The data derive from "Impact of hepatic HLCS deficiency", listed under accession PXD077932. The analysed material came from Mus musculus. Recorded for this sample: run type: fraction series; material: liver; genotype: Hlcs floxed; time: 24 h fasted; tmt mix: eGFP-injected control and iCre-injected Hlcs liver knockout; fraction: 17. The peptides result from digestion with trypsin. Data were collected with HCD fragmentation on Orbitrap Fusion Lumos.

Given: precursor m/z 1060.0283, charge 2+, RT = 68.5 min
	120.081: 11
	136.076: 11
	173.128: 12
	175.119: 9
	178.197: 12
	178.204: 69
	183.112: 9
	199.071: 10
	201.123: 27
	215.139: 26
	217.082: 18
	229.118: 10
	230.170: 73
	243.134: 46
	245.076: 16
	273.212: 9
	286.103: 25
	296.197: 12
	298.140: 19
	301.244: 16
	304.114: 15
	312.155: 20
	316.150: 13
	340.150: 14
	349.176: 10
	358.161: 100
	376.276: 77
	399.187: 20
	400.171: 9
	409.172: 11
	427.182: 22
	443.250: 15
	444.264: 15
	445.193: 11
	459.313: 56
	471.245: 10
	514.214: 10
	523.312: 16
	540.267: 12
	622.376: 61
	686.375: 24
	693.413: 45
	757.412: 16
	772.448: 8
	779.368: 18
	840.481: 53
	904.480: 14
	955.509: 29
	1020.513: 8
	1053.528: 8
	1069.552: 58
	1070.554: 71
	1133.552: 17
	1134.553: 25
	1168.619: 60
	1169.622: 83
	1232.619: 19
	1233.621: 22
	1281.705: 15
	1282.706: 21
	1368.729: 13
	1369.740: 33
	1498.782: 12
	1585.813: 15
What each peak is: 376.28 -> y1 +K(tmt) | 523.31 -> y2 +M(ox) | 686.38 -> y3 +Y | 757.41 -> y4 +A | 904.48 -> y5 +F | 1133.55 -> y7 +ND | 1232.62 -> y8 +V | 243.13 -> b2 +LE | 358.16 -> b3 +D | 471.25 -> b4 +L | 459.31 -> y2-CH4SO | 622.38 -> y3-CH4SO | 693.41 -> y4-CH4SO | 840.48 -> y5-CH4SO | 955.51 -> y6-CH4SO | 1069.55 -> y7-CH4SO | 1168.62 -> y8-CH4SO | 1281.71 -> y9-CH4SO | 1368.73 -> y10-CH4SO | 340.15 -> b3-H2O | 540.27 -> b5-H2O | 215.14 -> a2 | 443.25 -> a4 | 286.10 -> int. SES-H2O | 298.14 -> int. DLS-H2O | 304.11 -> int. SES | 316.15 -> int. DLS | 445.19 -> int. EDLS | 120.08 -> imm(F) | 136.08 -> imm(Y) | 230.17 -> intact tag | 1070.55 -> y7-CH4SO isotope | 1169.62 -> y8-CH4SO isotope | 1233.62 -> y8 isotope | 1282.71 -> y9-CH4SO isotope
Peptide call: LEDLSESIVNDFAYM(ox)K(tmt) (very high)
Mods: oxidation on M15 and a TMT 6/10/11-plex tag on K16 | Theoretical neutral mass: 2118.0394 Da | Precursor error: +1.3 ppm | Matched intensity: 71% | Bond coverage: 10 of 15 | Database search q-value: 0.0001 | Taxon: Mus musculus